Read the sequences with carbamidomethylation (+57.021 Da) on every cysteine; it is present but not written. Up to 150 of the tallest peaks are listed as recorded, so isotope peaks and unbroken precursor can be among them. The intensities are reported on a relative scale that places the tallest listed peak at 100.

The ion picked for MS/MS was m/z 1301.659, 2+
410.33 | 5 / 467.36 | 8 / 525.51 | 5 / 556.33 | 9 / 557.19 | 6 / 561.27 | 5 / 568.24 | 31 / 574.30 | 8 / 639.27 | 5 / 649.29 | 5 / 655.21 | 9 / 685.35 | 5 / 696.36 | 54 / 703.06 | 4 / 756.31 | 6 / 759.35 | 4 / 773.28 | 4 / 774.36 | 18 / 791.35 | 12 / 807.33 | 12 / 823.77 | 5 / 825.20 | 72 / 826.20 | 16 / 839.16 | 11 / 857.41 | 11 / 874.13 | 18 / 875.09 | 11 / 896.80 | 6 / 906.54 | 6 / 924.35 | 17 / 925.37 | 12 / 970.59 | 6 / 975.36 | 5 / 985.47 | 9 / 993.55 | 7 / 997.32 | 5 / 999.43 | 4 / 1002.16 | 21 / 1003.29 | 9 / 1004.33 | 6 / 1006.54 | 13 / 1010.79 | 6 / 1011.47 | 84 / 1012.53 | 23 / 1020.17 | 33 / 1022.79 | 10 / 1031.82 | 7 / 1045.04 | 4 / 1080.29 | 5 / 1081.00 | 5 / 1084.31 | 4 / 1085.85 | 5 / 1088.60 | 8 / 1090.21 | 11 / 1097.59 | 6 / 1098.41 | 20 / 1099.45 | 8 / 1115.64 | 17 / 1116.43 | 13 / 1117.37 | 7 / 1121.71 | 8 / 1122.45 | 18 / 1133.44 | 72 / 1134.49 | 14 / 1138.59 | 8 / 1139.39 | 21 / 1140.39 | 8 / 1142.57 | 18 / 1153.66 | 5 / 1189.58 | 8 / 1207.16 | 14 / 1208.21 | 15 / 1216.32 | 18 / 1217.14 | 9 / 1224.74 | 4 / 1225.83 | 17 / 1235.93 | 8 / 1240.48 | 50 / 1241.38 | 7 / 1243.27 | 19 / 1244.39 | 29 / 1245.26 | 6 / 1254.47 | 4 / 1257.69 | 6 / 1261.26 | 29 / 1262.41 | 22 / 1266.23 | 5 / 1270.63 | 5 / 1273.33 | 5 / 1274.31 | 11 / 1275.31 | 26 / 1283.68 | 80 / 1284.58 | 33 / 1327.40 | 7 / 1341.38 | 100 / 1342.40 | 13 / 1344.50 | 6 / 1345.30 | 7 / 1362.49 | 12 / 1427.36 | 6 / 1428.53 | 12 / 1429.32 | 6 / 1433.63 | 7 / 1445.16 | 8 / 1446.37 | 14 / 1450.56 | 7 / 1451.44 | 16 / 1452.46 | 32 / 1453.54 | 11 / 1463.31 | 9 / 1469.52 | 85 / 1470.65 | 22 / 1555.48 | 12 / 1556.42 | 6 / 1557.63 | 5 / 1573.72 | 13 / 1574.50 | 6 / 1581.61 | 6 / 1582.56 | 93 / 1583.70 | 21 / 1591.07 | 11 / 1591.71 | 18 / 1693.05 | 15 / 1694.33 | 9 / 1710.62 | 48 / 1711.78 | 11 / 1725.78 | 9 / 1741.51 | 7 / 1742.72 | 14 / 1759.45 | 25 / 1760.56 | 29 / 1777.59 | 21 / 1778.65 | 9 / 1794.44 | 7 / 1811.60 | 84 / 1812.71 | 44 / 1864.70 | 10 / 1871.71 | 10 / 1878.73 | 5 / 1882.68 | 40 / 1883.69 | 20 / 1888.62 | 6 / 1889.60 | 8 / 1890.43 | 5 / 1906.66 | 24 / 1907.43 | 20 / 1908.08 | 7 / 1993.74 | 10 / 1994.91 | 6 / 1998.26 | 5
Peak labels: 568.24 (y6); 639.27 (y7); 696.36 (y8); 703.06 (b7-NH3); 773.28 (b8-H2O); 825.20 (y9); 826.20 (y9 13C); 874.13 (b9-H2O); 924.35 (y10); 925.37 (y10 13C); 1002.16 (b10-H2O); 1011.47 (y11); 1012.53 (y11 13C); 1020.17 (b10); 1133.44 (b11); 1134.49 (b11 13C); 1139.39 (y12); 1140.39 (y12 13C); 1142.57 (y23++); 1240.48 (y13); 1241.38 (y13 13C); 1243.27 (b12-H2O); 1244.39 (b12-NH3 or y25++); 1261.26 (b12); 1262.41 (b12 13C); 1341.38 (y14); 1342.40 (y14 13C); 1344.50 (b13-H2O); 1345.30 (b13-NH3); 1362.49 (b13); 1446.37 (b14-NH3); 1451.44 (y15-H2O); 1463.31 (b14); 1469.52 (y15); 1470.65 (y15 13C); 1582.56 (y16); 1583.70 (y16 13C); 1591.71 (b15); 1710.62 (y17); 1711.78 (y17 13C); 1760.56 (b17-NH3); 1777.59 (b17); 1778.65 (b17 13C); 1811.60 (y18); 1812.71 (y18 13C); 1864.70 (y19-H2O); 1878.73 (a18); 1882.68 (y19); 1883.69 (y19 13C); 1888.62 (b18-H2O); 1889.60 (b18-NH3); 1890.43 (b18-NH3 13C); 1906.66 (b18); 1993.74 (y20-NH3); 1994.91 (y20-NH3 13C)
Assignment: NGFSSVQATQLQTTQSVEGATGSAVK(+6.02), 99%
PTMs: a heavy SILAC label on K26; Chemical formula: C102[13C]6H178N32O42; Monoisotopic mass: 2601.2978 Da; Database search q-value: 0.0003

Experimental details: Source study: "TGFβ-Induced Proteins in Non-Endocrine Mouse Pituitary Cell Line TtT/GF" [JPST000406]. Derived from Mus musculus. Sample details: strain: TtT/GF; material: cultured cells; silac mix: vehicle (light) and SB431542 TGFβ receptor I inhibitor (heavy); fraction: fraction 8. Protease used: trypsin. Spectrometer: LTQ Orbitrap. Low-resolution MS/MS; allow 0.5 m/z on fragment masses.